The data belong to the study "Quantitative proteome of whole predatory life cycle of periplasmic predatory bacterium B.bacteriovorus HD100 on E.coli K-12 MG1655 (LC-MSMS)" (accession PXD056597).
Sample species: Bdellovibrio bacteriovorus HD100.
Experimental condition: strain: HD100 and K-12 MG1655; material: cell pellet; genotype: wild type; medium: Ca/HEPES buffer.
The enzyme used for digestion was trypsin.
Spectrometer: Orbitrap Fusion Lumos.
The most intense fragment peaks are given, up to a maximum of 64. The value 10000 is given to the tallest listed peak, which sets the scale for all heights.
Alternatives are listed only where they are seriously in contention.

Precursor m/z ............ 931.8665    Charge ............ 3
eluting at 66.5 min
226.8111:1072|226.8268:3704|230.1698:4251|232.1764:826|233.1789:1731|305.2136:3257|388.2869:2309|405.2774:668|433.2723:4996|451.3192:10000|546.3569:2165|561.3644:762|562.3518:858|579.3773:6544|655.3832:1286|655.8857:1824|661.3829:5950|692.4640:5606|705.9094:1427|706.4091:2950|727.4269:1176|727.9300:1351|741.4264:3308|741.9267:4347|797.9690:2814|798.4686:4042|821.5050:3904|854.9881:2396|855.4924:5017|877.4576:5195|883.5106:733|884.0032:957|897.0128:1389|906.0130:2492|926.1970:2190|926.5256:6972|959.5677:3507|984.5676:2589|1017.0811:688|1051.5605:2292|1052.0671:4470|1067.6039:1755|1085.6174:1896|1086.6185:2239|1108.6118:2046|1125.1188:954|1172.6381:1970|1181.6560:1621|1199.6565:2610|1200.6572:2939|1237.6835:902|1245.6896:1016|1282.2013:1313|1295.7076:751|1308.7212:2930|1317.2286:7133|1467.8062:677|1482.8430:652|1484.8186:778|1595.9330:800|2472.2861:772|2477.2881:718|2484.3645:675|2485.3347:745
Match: [TMTpro]-QLDTDK[TMTpro]TALNTYELQK[TMTpro] - 0.99
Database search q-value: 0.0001
Residues whose order the peaks leave open: T4-D5
Identified fragments:
* 451.3192 = y1
* 926.5256 = precursor-NH3^3+ iso1
* 579.3773 = y2
* 661.3829 = b3
* 692.4640 = y3
* 877.4576 = b5
* 433.2723 = b1
* 1052.0671 = b13^2+ iso1
* 741.9267 = b8^2+ iso1
* 798.4686 = b9^2+ iso1
* 821.5050 = y4
* 741.4264 = b8^2+
* 305.2136 = whole tag
* 1200.6572 = y7 iso1
* 797.9690 = b9^2+
* 1199.6565 = y7
* 984.5676 = y5
* 854.9881 = b10^2+
* 1051.5605 = b13^2+
* 1086.6185 = y6 iso1
* 926.1970 = precursor-NH3^3+
* 546.3569 = b2
* 1172.6381 = y15-NH3^2+
* 1085.6174 = y6
* 655.8857 = b6^2+ iso1
* 1067.6039 = y6-H2O
* 1181.6560 = y7-H2O
* 705.9094 = b7^2+
* 655.3832 = b6^2+
* 562.3518 = y2-NH3
* 1484.8186 = y10
* 561.3644 = y2-H2O
* 1295.7076 = y8-NH3
* 1467.8062 = y10-NH3
* 405.2774 = a1